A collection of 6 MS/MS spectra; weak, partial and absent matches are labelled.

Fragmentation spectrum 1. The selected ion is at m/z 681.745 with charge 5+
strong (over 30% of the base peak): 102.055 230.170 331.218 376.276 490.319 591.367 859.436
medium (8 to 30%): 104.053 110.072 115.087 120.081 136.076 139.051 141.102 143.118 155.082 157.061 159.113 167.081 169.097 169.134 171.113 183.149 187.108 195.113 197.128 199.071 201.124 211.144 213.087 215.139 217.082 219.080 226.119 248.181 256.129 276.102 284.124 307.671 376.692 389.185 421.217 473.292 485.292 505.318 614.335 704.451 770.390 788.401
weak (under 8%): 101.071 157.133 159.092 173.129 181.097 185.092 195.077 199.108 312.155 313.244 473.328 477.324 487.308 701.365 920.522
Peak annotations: nothing assigned
Leading candidate: no reliable match
Measured neutral mass: 3403.689 Da

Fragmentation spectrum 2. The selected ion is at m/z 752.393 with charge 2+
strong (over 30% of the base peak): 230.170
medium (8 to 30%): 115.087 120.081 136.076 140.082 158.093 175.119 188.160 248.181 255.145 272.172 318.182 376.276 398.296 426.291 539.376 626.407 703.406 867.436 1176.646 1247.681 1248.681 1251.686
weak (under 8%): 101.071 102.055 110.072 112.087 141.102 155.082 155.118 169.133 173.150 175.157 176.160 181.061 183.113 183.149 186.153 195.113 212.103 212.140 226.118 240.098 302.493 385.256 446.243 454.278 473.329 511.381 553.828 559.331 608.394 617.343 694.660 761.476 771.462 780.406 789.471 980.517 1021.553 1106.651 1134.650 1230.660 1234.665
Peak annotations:
mz,ion
175.12,y1
272.17,y2
385.26,y3
426.29,b2
539.38,b3
626.41,b4
789.47,b5
158.09,y1-NH3
255.15,y2-NH3
454.28,y4-H3PO4
617.34,y5-H3PO4
780.41,y6-H3PO4
867.44,y7-H3PO4
980.52,y8-H3PO4
608.39,b4-H2O
771.46,b5-H2O
1021.55,b7-H3PO4
1134.65,b8-H3PO4
398.30,a2
511.38,a3
761.48,a5
703.41,parent-H3PO4²⁺
112.09,immonium R-NH3
136.08,immonium Y
230.17,whole tag
Leading candidate: [TMT6plex]-PVLSYYS[Phospho]LPR
Conf.: 0.99
PTMs: a TMT 6/10/11-plex tag on the N-terminus and phosphorylation on S7
Species: Homo sapiens
Measured neutral mass: 1502.771 Da

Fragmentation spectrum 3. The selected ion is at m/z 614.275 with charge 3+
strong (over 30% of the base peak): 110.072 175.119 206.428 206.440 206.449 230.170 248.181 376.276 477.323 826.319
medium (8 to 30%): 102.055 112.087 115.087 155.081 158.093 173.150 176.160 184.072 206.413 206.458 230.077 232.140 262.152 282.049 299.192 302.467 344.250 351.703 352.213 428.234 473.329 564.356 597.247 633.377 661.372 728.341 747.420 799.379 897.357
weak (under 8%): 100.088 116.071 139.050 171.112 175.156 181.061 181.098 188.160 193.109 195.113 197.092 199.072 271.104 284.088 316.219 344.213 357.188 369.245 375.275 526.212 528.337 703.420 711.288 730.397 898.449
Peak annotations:
mz,ion
376.28,y1
477.32,y2
564.36,y3
526.21,b2
597.25,b3
711.29,b4
826.32,b5
897.36,b6
633.38,y4-H3PO4
747.42,y5-H3PO4
428.23,b2-H3PO4
728.34,b5-H3PO4
799.38,b6-H3PO4
898.45,b7-H3PO4
102.06,immonium E
230.17,whole tag
Leading candidate: [TMT6plex]-S[Phospho]EANDAVNS[Phospho]STK[TMT6plex]
Conf.: 0.95
PTMs: a TMT 6/10/11-plex tag on the N-terminus, phosphorylation on S1, phosphorylation on S9 and a TMT 6/10/11-plex tag on K12
Species: Homo sapiens
Measured neutral mass: 1839.803 Da

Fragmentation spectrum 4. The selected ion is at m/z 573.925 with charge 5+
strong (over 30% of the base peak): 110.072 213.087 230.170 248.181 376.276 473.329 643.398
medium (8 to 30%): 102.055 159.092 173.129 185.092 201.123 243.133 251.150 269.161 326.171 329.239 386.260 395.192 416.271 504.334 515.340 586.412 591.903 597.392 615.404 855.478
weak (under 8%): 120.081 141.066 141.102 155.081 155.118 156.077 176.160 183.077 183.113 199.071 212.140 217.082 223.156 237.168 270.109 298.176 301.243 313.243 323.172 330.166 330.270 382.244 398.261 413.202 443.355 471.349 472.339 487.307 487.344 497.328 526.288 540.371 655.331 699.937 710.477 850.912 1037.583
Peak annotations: nothing assigned
Leading candidate: unassigned
Measured neutral mass: 2864.589 Da

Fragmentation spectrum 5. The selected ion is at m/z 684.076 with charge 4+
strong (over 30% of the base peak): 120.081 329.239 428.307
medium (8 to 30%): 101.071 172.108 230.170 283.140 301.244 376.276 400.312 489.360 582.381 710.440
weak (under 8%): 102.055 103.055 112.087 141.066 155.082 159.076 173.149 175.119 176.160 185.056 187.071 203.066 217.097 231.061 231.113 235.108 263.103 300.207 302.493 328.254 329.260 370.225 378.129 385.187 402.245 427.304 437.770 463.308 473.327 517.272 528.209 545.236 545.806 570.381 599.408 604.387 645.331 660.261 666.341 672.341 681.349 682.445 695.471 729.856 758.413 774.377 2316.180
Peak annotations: nothing assigned
Leading candidate: not identified
Measured neutral mass: 2732.275 Da

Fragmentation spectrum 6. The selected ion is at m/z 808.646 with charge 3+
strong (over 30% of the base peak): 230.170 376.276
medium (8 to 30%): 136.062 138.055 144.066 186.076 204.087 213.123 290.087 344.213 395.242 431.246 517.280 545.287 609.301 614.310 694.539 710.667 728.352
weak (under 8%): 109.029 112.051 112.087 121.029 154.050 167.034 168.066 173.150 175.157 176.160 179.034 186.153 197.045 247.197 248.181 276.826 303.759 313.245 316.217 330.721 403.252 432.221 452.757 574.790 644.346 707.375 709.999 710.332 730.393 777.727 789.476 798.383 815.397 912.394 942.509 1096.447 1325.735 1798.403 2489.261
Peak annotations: nothing assigned
Leading candidate: unknown
Measured neutral mass: 2422.916 Da

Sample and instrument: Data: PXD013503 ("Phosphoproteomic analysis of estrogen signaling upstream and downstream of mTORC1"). The sample under study is from Homo sapiens. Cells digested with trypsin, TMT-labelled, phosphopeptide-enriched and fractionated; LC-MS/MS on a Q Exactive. These spectra were measured on Q Exactive.